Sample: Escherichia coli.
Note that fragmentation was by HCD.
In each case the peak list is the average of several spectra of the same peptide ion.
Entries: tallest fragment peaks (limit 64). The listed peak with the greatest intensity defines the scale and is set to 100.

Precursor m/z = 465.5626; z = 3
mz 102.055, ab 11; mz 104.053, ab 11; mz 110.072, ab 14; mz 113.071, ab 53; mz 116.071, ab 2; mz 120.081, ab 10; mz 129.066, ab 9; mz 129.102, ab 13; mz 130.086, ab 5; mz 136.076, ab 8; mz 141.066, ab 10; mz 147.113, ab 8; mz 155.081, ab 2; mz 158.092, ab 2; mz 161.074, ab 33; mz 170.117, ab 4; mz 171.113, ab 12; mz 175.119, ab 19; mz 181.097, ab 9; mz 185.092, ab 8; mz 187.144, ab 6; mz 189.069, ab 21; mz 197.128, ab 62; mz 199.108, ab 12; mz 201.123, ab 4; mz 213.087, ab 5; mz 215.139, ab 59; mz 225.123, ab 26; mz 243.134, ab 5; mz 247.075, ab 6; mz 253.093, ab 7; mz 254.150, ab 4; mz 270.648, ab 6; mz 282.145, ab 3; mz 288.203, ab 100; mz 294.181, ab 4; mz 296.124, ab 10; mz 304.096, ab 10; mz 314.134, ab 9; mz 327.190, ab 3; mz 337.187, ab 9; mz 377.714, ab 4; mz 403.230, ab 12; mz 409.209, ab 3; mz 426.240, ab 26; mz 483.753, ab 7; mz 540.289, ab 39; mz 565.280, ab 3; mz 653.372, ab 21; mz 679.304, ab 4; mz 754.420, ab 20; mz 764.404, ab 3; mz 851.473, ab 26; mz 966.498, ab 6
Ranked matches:
  E[-18.0106]LGM[+15.9949]DPTIHDIR | 0.99
Explained intensity: 70%
Bond coverage: 10 of 11
Order not fixed by the main ion series: E1-L2
Ion assignments: 104.053 is imm(M), 110.072 is imm(H), 158.092 is y1-NH3, 171.113 is internal LG, 175.119 is y1, 181.097 is internal PT-H2O, 185.092 is internal DP-CO, 187.144 is internal TI-CO, 197.128 is a2, 199.108 is internal PT, 213.087 is internal DP, 215.139 is internal TI, 225.123 is b2, 253.093 is internal HD, 254.150 is a3, 270.648 is y4^2, 282.145 is b3, 288.203 is y2, 296.124 is internal DPT-H2O, 314.134 is internal DPT, 327.190 is y5^2, 377.714 is y6^2, 403.230 is y3, 426.240 is y7^2, 483.753 is y8^2, 540.289 is y4, 653.372 is y5, 754.420 is y6, 851.473 is y7, 966.498 is y8